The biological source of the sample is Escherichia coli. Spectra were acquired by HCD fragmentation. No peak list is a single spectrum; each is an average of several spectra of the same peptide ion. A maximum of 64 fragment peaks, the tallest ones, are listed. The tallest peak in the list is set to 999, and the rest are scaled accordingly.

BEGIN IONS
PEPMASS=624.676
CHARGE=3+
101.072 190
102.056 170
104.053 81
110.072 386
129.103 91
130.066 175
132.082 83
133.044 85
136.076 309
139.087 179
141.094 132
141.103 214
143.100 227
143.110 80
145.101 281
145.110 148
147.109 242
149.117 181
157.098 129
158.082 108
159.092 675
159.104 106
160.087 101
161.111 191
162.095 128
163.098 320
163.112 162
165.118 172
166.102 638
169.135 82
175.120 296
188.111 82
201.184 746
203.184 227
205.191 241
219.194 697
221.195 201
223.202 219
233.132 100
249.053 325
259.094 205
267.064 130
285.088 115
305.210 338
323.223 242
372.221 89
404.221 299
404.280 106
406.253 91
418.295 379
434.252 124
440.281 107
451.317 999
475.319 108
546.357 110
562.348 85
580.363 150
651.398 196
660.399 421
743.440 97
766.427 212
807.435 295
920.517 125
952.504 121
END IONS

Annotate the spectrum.
451.317 -> y1; 159.092 -> immonium W; 660.399 -> b4; 418.295 -> b1; 305.210 -> whole tag; 807.435 -> b5; 766.427 -> y4; 651.398 -> y3; 102.056 -> immonium E; 580.363 -> y2; 920.517 -> b6; 952.504 -> y5; 546.357 -> b3; 475.319 -> b2; 743.440 -> b5-CH4SO; 562.348 -> y2-H2O; 104.053 -> immonium M

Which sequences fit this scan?
[iTRAQ8plex]-IGANM[Oxidation]IWDAEK[iTRAQ8plex], 0.99

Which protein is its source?
Cysteine synthase A (cysK, P0ABK5), residues 45 to 55.

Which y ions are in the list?
y1, y2, y3, y4 and y5.